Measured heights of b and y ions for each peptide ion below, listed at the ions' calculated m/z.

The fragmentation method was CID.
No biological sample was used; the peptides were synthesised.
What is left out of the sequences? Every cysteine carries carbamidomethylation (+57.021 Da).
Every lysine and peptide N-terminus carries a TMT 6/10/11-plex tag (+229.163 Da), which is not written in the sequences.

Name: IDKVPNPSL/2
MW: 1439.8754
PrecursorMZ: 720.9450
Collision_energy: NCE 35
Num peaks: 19
219.134 1 y2+
316.187 21 y3+
343.254 7 b1+
430.230 3 y4+
457.807 30 b4++
458.281 56 b2+
492.308 1 y7++
506.334 5 b5++
527.282 16 y5+
549.821 14 y8++
563.355 100 b6++
611.882 19 b7++
626.351 5 y6+
655.398 59 b8++
815.539 19 b3+
914.608 59 b4+
983.609 32 y7+
1098.636 14 y8+
1125.703 20 b6+

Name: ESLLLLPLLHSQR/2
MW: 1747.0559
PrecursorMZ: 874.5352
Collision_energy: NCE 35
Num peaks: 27
303.178 1 y2+
359.213 11 b1+
377.222 3 y6++
390.210 3 y3+
446.245 18 b2+
527.268 14 y4+
559.329 38 b3+
640.353 5 y5+
672.413 68 b4+
679.934 3 b10++
695.432 5 y12++
723.450 4 b11++
753.437 3 y6+
785.497 82 b5+
787.479 8 b12++
850.489 100 y7+
898.581 55 b6+
963.573 45 y8+
995.634 2 b7+
1076.657 41 y9+
1108.718 7 b8+
1189.742 26 y10+
1221.802 6 b9+
1302.826 8 y11+
1358.861 2 b10+
1389.858 17 y12+
1573.952 7 b12+

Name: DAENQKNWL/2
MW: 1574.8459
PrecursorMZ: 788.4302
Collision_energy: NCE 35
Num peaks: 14
345.197 30 b1+
416.234 10 b2+
545.277 21 b3+
572.822 32 b6++
616.335 11 y8++
629.843 100 b7++
659.320 15 b4+
722.883 65 b8++
917.541 8 y5+
1031.583 24 y6+
1144.636 3 b6+
1160.626 9 y7+
1231.663 29 y8+
1258.679 2 b7+

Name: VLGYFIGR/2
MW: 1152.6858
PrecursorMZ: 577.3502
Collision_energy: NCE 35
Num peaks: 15
175.119 6 y1+
232.140 3 y2+
328.182 10 y5++
329.239 47 b1+
345.224 5 y3+
442.323 29 b2+
492.293 8 y4+
499.344 14 b3+
655.356 7 y5+
662.407 38 b4+
712.378 54 y6+
809.476 73 b5+
825.462 100 y7+
922.560 38 b6+
979.581 26 b7+

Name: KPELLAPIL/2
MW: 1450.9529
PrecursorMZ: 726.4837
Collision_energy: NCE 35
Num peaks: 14
245.186 1 y2+
342.239 15 y3+
413.276 4 y4+
463.807 6 b4++
520.349 30 b5++
555.868 100 b6++
587.428 11 b1+
604.394 27 b7++
660.936 77 b8++
813.523 3 b3+
865.539 3 y8+
926.608 4 b4+
1039.692 14 b5+
1110.729 57 b6+

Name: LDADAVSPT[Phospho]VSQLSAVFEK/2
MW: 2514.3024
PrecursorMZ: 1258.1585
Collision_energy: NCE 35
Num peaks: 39
376.276 10 y1+
458.281 27 b2+
505.318 7 y2+
529.318 12 b3+
619.353 1 y9++
644.345 94 b4+
652.387 25 y3+
715.382 53 b5+
751.455 11 y4+
759.394 3 y11++
807.921 4 y12++
814.451 100 b6+
822.492 11 y5+
851.437 3 y13++
900.971 10 y14++
901.483 75 b7+
909.524 25 y6+
936.490 3 y15++
998.536 24 b8+
1022.608 21 y7+
1029.521 10 y17++
1087.035 12 y18++
1150.667 20 y8+
1179.550 10 b9+
1237.699 90 y9+
1278.618 5 b10+
1336.767 43 y10+
1365.650 4 b11+
1493.709 3 b12+
1517.781 40 y11+
1606.793 5 b13+
1614.834 23 y12+
1693.825 1 b14+
1701.866 20 y13+
1764.862 3 b15+
1800.935 3 y14+
1863.930 5 b16+
1871.972 17 y15+
1986.999 2 y16+

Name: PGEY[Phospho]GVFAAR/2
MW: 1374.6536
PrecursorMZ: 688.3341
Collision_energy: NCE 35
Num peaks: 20
246.156 13 y2+
282.169 2 y5++
317.193 23 y3+
327.223 2 b1+
384.244 20 b2+
432.194 1 y7++
464.262 38 y4+
513.287 48 b3+
525.226 3 y9++
563.330 6 y5+
620.352 14 y6+
756.317 12 b4+
813.338 21 b5+
863.381 50 y7+
912.407 100 b6+
992.424 6 y8+
1049.445 35 y9+
1059.475 66 b7+
1130.512 56 b8+
1201.549 83 b9+

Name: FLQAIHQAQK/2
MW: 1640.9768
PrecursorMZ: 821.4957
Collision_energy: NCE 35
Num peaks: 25
376.276 33 y1+
377.239 28 b1+
420.748 2 y5++
477.290 1 y6++
490.323 33 b2+
504.334 22 y2+
512.809 1 y7++
534.314 2 b7++
569.832 3 b8++
575.371 58 y3+
576.838 2 y8++
618.381 52 b3+
633.861 13 b9++
689.418 72 b4+
703.430 49 y4+
802.502 98 b5+
840.489 100 y5+
939.561 44 b6+
953.573 36 y6+
1024.610 40 y7+
1067.620 30 b7+
1138.657 14 b8+
1152.669 25 y8+
1265.753 30 y9+
1266.716 23 b9+

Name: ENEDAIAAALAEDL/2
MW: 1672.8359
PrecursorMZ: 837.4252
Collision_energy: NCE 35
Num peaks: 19
376.171 7 y3+
447.209 26 y4+
560.293 43 y5+
602.298 4 b3+
631.330 39 y6+
702.367 22 y7+
717.325 4 b4+
773.404 54 y8+
788.362 30 b5+
886.488 11 y9+
901.446 78 b6+
957.525 2 y10+
972.484 52 b7+
1043.521 78 b8+
1072.552 2 y11+
1114.558 100 b9+
1227.642 61 b10+
1298.679 13 b11+
1315.638 2 y13+